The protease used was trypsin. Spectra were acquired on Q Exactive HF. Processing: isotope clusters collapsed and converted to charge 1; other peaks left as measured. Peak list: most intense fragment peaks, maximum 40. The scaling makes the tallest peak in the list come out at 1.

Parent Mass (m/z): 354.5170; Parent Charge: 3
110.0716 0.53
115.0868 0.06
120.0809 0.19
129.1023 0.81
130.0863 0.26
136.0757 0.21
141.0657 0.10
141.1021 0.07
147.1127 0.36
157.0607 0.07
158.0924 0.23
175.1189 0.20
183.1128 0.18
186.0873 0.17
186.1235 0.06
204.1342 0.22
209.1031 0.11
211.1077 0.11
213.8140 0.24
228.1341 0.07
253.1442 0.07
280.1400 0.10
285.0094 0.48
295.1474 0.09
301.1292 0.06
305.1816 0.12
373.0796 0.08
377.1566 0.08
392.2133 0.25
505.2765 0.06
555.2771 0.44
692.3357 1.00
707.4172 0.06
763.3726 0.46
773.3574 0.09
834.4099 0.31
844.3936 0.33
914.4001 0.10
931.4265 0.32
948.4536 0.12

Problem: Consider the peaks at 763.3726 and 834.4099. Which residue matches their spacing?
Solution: The gap comes to 71.0373. The residue that fits is alanine (A), residue mass 71.0371.

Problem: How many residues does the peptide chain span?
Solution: Number of residues: 10.

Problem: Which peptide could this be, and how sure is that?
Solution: LNAAHYSTGK, firm

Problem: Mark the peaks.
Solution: 110.0716 Imm-H, 129.1023 y1-H2O, 130.0863 y1-NH3, 136.0757 Imm-Y, 147.1127 y1, 158.0924 NA-CO internal, 186.0873 NA internal, 186.1235 y2-H2O, 204.1342 y2, 209.1031 AH internal, 211.1077 b2-NH3, 228.1341 b2, 280.1400 AAH internal, 301.1292 HY internal, 305.1816 y3, 392.2133 y4, 555.2771 y5, 692.3357 y6, 763.3726 y7, 834.4099 y8, 931.4265 y9-NH3, 948.4536 y9

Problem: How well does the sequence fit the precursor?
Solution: With a calculated m/z of 354.5173, the error comes to -0.9 ppm.

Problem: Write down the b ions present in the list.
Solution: b2.

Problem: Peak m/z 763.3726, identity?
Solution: The signal at m/z 763.3726 corresponds to y7, namely the last 7 residues (AHYSTGK), charge 1+.

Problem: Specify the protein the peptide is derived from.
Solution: RING-type E3 ubiquitin-protein ligase PPIL2 (PPIL2, Q13356), residues 236 to 245.